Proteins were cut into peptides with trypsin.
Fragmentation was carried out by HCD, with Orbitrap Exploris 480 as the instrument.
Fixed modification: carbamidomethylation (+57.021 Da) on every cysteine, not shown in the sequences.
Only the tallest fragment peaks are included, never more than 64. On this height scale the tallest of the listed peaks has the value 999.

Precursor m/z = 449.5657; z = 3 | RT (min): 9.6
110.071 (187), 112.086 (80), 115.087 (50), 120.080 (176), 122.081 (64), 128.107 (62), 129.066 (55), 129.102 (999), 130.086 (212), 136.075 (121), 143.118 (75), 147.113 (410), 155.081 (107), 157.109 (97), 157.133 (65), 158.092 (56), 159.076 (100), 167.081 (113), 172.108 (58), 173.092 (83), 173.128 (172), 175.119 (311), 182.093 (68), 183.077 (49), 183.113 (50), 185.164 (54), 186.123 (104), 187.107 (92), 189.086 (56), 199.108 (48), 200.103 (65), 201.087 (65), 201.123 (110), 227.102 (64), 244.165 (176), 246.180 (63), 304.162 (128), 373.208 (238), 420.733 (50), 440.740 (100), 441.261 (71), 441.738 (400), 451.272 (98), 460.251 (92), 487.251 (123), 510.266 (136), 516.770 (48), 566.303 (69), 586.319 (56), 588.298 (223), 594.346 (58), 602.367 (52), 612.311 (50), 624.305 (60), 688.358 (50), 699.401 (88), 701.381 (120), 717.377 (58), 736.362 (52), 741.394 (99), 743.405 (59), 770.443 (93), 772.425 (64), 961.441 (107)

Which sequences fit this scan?
VTGKDEN(deam)GAEVVK - 0.95

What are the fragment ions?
{"y1-H2O+": 129.10, "y1+": 147.11, "y1-NH3+": 130.09, "y3++": 173.13, "b2+": 201.12, "y9+": 961.44, "y2+": 246.18, "y12++": 624.31, "y7+": 717.38, "b2-H2O+": 183.11}

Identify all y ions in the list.
y1, y2, y3, y7, y9 and y12.